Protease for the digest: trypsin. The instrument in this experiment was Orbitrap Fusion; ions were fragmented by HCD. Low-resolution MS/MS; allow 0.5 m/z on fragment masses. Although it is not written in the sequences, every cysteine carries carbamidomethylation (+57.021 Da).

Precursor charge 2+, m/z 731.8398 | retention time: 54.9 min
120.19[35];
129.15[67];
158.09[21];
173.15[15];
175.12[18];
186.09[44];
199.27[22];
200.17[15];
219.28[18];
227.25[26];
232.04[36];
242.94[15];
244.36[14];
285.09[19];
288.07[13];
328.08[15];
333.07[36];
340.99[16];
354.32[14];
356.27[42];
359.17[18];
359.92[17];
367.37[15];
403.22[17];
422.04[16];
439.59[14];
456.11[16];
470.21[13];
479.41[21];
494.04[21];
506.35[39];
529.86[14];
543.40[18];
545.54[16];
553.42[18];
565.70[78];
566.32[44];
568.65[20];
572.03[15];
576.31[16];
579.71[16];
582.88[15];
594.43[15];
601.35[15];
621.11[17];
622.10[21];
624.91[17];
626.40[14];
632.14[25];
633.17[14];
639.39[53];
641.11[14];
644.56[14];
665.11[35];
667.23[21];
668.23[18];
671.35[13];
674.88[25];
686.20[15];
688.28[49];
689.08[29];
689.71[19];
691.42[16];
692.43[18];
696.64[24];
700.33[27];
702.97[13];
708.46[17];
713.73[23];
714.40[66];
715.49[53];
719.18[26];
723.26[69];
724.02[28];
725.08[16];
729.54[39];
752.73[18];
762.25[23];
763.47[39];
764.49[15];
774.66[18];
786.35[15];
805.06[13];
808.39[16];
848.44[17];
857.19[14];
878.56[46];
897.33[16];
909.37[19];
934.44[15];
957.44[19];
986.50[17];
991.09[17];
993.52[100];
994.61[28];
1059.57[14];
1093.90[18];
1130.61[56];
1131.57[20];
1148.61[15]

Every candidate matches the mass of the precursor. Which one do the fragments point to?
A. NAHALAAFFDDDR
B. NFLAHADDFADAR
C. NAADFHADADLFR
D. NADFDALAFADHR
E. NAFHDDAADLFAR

Which one? E, NAFHDDAADLFAR. Counting the matched b and y ions gives 7 for A, 7 for B, 7 for C, 6 for D and 20 for E.

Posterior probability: 99%
Annotated peaks:
| m/z | ion |
|---|---|
| 175.12 | y(1) |
| 506.35 | y(4) |
| 692.43 | y(6) |
| 763.47 | y(7) |
| 878.56 | y(8) |
| 993.52 | y(9) |
| 1130.61 | y(10) |
| 565.70 | y(10)(2+) |
| 639.39 | y(11)(2+) |
| 674.88 | y(12)(2+) |
| 186.09 | b(2) |
| 333.07 | b(3) |
| 470.21 | b(4) |
| 700.33 | b(6) |
| 957.44 | b(9) |
| 158.09 | a(2) or y(1)-NH3 |
| 723.26 | prec-H2O(2+) |
| 120.19 | immonium F |
| 764.49 | y(7) iso1 |
| 994.61 | y(9) iso1 |
| 1131.57 | y(10) iso1 |